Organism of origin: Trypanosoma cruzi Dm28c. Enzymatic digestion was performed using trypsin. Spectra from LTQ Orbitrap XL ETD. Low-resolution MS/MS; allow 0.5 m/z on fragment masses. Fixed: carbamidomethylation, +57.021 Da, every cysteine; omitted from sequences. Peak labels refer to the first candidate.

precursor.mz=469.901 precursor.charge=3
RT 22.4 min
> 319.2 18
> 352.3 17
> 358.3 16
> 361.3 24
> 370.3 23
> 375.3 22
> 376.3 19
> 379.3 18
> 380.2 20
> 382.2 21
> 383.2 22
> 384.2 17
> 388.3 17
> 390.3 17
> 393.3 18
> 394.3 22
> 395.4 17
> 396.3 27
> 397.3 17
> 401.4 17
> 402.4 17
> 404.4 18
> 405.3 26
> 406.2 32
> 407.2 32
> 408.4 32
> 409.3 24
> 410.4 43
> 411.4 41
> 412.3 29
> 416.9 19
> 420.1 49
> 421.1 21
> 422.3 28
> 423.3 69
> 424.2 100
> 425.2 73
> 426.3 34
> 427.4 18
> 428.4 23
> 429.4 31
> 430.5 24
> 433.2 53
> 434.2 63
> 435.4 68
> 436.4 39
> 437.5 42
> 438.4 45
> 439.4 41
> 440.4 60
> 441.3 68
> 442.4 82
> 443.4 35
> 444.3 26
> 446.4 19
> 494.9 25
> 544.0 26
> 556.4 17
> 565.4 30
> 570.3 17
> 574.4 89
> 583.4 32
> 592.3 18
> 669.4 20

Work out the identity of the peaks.
319.2,y3
592.3,y6
370.3,y7^2
583.4,y11^2
441.3,b4
570.3,b5
669.4,b6
494.9,b9^2
420.1,y4 or y8^2

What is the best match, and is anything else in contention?
NKPTEVM[+15.9949]TATGSR
Match confidence: confident, 99%

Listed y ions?
y3, y6, y7 and y11.

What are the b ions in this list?
b4, b5, b6 and b9.